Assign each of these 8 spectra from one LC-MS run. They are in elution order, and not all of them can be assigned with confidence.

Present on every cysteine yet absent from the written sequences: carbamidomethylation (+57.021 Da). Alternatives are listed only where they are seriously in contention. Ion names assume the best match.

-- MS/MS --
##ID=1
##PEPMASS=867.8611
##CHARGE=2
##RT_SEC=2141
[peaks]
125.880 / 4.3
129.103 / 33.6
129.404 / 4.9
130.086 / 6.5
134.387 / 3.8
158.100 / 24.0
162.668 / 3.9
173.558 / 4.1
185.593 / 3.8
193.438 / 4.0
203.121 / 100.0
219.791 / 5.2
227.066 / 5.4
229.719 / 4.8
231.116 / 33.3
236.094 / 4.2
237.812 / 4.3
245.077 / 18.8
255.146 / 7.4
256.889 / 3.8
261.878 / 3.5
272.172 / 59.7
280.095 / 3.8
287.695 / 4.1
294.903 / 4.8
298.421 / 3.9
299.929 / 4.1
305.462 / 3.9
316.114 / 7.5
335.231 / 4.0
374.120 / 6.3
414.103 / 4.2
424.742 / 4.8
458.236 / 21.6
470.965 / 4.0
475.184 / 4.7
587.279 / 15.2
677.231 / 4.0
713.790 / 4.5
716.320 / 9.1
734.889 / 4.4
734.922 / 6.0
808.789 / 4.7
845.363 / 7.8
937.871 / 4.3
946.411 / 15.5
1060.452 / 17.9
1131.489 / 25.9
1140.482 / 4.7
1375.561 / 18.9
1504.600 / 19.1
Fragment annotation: 272.17 y2 +PR | 458.24 y4 +GE | 587.28 y5 +E | 716.32 y6 +E | 845.36 y7 +E | 946.41 y8 +T | 1060.45 y9 +N | 1131.49 y10 +A | 1375.56 y12 +DE | 1504.60 y13 +E | 231.12 b2 +MV | 475.18 b4 +ED | 255.15 y2-17 | 203.12 a2 | 227.07 int. ED-18 | 245.08 int. ED | 316.11 int. DEA | 374.12 int. EDE
Candidate: MVEDEANTEEEGEPR - fair, 75%

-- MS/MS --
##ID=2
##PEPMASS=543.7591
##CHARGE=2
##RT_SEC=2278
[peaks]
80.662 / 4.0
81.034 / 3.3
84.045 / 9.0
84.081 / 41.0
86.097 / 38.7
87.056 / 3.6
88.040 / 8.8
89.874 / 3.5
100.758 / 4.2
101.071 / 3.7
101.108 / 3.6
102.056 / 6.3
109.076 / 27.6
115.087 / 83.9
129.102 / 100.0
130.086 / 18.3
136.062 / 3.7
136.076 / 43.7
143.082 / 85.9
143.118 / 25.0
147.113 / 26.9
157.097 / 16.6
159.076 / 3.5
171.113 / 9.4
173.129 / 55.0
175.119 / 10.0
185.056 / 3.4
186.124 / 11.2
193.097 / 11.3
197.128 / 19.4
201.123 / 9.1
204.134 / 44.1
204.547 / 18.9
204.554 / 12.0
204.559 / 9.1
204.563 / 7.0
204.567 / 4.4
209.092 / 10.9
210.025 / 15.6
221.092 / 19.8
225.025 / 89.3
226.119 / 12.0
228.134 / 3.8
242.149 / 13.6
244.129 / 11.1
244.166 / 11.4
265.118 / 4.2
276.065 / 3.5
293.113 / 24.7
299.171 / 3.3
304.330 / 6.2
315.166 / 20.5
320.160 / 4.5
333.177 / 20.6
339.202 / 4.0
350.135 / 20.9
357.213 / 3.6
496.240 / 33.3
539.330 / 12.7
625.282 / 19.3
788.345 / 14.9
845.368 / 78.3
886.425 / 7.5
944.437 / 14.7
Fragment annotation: 147.11 y1 +K | 204.13 y2 +G | 333.18 y3 +E | 496.24 y4 +Y | 625.28 y5 +E | 788.35 y6 +Y | 845.37 y7 +G | 944.44 y8 +V | 143.08 b2 +AA | 242.15 b3 +V | 299.17 b4 +G | 129.10 y1-18 | 130.09 y1-17 | 186.12 y2-18 | 315.17 y3-18 | 115.09 a2 | 143.12 int. AV-28 | 157.10 int. VG | 171.11 int. AV | 193.10 int. GY-28 | 221.09 int. GY | 228.13 int. AVG | 265.12 int. YE-28 | 293.11 int. YE | 320.16 int. VGY | 350.14 int. GYE | 84.05 E-18 immonium | 84.08 K-17 immonium | 101.11 K immonium | 102.06 E immonium | 136.08 Y immonium
Candidate: AAVGYEYEGK - firm, 99%
Elemental formula: C49H71N11O17
Calculated mass: 1085.5029 Da

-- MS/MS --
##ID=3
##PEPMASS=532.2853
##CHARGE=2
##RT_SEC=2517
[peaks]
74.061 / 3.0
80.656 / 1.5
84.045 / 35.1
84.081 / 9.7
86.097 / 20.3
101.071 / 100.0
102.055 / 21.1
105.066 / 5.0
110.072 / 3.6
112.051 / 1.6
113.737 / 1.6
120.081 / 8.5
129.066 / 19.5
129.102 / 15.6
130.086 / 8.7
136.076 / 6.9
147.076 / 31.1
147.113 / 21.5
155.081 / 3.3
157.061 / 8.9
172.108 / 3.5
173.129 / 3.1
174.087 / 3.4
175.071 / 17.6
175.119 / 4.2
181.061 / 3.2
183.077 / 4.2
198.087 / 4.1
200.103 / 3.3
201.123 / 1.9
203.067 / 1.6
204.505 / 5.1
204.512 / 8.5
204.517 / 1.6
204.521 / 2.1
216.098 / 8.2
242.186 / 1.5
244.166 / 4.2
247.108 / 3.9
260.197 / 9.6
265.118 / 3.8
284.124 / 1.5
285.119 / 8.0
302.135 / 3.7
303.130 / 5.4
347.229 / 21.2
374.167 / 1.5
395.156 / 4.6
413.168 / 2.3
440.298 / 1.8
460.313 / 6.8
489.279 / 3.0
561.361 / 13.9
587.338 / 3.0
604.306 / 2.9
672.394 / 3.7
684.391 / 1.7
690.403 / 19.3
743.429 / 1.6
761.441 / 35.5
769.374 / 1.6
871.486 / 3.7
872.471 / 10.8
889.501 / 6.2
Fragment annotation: 147.11 y1 +K | 260.20 y2 +L | 347.23 y3 +S | 460.31 y4 +L | 561.36 y5 +T | 690.40 y6 +E | 761.44 y7 +A | 889.50 y8 +Q | 175.07 b2 +SS | 303.13 b3 +Q | 374.17 b4 +A | 129.10 y1-18 | 130.09 y1-17 | 242.19 y2-18 | 672.39 y6-18 | 743.43 y7-18 | 871.49 y8-18 | 872.47 y8-17 | 157.06 b2-18 | 285.12 b3-18 | 147.08 a2 | 172.11 int. QA-28 | 173.13 int. LS-28 | 198.09 int. SQ-18 | 200.10 int. QA | 201.12 int. LS | 216.10 int. SQ | 284.12 int. AET-18 | 302.14 int. AET | 74.06 T immonium | 84.05 E-18 immonium | 84.08 K-17 immonium | 86.10 L/I immonium | 101.07 Q immonium | 102.06 E immonium
Candidate: SSQAETLSLK - firm, 99%
Elemental formula: C44H78N12O18
Calculated mass: 1062.5557 Da

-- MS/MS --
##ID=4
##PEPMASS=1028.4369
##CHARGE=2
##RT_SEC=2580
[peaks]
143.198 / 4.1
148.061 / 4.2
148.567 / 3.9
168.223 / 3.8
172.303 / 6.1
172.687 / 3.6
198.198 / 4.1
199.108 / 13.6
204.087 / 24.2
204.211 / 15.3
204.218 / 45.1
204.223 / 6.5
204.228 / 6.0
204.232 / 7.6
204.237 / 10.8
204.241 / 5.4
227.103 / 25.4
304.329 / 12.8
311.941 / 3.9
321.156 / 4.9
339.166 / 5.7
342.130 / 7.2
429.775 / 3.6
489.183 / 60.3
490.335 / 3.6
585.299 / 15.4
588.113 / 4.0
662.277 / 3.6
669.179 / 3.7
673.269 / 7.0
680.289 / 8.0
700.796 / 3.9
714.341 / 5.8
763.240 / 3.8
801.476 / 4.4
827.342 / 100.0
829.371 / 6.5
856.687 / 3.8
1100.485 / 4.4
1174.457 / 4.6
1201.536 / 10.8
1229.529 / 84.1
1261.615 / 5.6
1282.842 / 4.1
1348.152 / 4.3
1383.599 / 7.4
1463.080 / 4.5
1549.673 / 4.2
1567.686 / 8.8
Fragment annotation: 148.06 y1 +E | 489.18 y4 +PED | 673.27 y6 +PS | 827.34 y8 +PG | 585.30 b5 | 714.34 b6 +E | 829.37 b7 +D | 1100.49 b10 +AEA | 1229.53 b11 +E | 1383.60 b13 +PG | 1567.69 b15 +PS | 1549.67 b15-18 | 1201.54 a11 | 199.11 int. EP-28 | 227.10 int. EP | 339.17 int. PGPS | 342.13 int. PED
Candidate: REIADEDAEAEPGPSPEDE - good, 90%
Elemental formula: C83H126N22O39
Calculated mass: 2054.8553 Da

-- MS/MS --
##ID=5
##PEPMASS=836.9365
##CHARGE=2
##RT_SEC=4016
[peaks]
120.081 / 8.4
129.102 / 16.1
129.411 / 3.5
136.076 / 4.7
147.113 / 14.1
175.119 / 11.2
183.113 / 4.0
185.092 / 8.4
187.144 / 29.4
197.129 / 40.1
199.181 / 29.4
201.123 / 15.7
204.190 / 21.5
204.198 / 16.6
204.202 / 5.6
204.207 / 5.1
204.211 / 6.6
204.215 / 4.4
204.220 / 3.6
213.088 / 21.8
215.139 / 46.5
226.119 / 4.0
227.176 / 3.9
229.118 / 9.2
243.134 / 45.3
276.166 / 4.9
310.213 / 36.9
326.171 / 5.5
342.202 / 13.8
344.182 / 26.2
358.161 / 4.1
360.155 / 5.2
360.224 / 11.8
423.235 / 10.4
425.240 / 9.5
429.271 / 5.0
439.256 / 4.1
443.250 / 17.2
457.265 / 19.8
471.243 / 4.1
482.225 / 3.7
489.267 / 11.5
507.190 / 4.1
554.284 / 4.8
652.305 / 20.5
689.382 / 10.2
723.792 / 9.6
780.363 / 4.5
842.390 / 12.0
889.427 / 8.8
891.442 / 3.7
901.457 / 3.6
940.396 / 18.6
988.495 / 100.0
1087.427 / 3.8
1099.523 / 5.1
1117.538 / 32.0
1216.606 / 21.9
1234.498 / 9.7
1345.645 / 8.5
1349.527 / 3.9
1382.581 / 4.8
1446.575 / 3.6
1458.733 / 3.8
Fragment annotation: 147.11 y1 +K | 360.22 y3 +NV | 489.27 y4 +E | 689.38 y6 +SI | 891.44 y8 +SD | 988.50 y9 +P | 1117.54 y10 +E | 1216.61 y11 +V | 1345.65 y12 +E | 1458.73 y13 +L | 215.14 b2 +IT | 457.27 b4 +LE | 129.10 y1-18 | 1099.52 y10-18 | 197.13 b2-18 | 310.21 b3-18 | 439.26 b4-18 | 187.14 a2 | 429.27 a4 | 183.11 int. SI-18 | 185.09 int. PS | 201.12 int. SI | 229.12 int. EV | 243.13 int. LE | 326.17 int. VEP | 342.20 int. LEV | 344.18 int. TLE | 358.16 int. EVE | 443.25 int. TLEV | 471.24 int. LEVE
Candidate: ITLEVEPSDSIENVK - firm, 99%
Elemental formula: C72H121N17O28
Calculated mass: 1671.8567 Da

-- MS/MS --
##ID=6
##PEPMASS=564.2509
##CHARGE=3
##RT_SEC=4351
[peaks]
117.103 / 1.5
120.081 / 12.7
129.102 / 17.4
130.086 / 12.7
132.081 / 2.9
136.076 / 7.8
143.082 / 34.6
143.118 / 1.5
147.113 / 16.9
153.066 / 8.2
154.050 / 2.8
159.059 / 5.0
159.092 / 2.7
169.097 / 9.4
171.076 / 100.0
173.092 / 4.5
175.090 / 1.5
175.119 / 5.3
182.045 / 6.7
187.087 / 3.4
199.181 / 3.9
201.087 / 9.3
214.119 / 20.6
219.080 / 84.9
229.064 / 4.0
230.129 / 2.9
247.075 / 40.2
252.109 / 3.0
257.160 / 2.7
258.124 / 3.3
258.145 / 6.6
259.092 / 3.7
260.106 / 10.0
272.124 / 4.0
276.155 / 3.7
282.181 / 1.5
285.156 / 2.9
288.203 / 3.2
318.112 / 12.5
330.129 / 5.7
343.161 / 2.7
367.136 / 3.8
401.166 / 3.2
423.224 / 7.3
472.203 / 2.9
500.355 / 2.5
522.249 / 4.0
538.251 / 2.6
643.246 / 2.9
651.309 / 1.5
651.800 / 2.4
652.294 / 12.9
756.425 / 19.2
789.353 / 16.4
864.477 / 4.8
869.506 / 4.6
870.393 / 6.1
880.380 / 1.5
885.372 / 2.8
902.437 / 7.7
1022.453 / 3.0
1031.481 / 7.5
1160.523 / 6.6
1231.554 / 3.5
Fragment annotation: nothing assigned
Candidate: no reliable match

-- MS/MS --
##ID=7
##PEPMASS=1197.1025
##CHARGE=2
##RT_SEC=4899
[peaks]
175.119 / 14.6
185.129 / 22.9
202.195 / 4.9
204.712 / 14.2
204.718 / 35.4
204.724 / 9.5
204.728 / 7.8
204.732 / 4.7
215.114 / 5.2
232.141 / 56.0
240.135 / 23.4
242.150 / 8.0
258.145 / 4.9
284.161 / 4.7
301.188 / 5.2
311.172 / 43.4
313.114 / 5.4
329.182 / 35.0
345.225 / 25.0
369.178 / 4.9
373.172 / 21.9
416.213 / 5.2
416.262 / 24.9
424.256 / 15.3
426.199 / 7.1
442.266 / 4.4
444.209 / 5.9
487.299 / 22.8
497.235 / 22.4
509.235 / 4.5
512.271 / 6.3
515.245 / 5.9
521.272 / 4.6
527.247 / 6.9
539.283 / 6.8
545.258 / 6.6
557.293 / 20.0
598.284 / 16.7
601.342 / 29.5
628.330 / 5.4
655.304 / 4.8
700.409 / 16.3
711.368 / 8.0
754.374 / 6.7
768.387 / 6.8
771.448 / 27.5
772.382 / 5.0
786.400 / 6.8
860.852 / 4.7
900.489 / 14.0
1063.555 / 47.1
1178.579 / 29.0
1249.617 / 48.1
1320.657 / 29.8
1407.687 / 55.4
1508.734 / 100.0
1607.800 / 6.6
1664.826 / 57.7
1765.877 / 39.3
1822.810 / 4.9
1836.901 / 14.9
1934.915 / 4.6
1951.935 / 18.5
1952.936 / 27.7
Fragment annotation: 175.12 y1 +R | 232.14 y2 +G | 345.23 y3 +L | 416.26 y4 +A | 487.30 y5 +A | 601.34 y6 +N | 700.41 y7 +V | 771.45 y8 +A | 900.49 y9 +E | 1063.56 y10 +Y | 1178.58 y11 +D | 1249.62 y12 +A | 1320.66 y13 +A | 1407.69 y14 +S | 185.13 b2 +AI | 242.15 b3 +G | 329.18 b4 +S | 215.11 y2-17 | 311.17 b4-18 | 301.19 a4 | 240.14 int. IGS-18 | 258.15 int. IGS
Candidate: AIGSVDSKGVASAADYEAVNAALGR via the M+1 peak - good, 90%
Elemental formula: C101H166N30O37
Calculated mass: 2391.2030 Da

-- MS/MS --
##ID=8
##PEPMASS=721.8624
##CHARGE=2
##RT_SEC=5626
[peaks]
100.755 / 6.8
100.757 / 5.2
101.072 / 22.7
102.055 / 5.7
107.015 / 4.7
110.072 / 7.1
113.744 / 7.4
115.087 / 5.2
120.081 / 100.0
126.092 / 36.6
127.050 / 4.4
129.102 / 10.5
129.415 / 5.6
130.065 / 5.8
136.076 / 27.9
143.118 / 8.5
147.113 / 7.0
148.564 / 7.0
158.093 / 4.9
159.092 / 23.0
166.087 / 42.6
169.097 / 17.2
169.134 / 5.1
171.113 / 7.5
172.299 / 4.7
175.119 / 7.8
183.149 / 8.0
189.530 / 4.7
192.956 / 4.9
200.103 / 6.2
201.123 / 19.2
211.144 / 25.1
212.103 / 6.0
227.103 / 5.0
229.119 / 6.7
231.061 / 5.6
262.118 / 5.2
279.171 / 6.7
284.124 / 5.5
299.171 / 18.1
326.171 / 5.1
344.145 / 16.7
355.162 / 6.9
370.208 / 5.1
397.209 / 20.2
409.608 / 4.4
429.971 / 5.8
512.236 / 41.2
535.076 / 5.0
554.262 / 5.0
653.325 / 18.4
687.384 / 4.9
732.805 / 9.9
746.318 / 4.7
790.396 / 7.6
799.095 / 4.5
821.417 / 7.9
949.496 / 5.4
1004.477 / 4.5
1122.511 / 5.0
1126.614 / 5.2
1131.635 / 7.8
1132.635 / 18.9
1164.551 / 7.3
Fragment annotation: 166.09 y1 +F | 279.17 y2 +L | 790.40 y7 | 171.11 b2 +VA | 299.17 b3 +Q | 370.21 b4 +A | 653.33 b7 +GPE | 821.42 b9 +PA | 1164.55 b12 +LDD | 143.12 a2 | 284.12 int. GPE | 344.15 int. LDD | 355.16 int. AGPE | 397.21 int. PALD | 512.24 int. PALDD | 101.07 Q immonium | 102.06 E immonium | 120.08 F immonium
Candidate: VAQAGPEPALDDLF - firm, 99%
Elemental formula: C65H99N15O22
Calculated mass: 1441.7089 Da

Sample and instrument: The peptides come from proteins digested with trypsin. The instrument in this experiment was Q Exactive.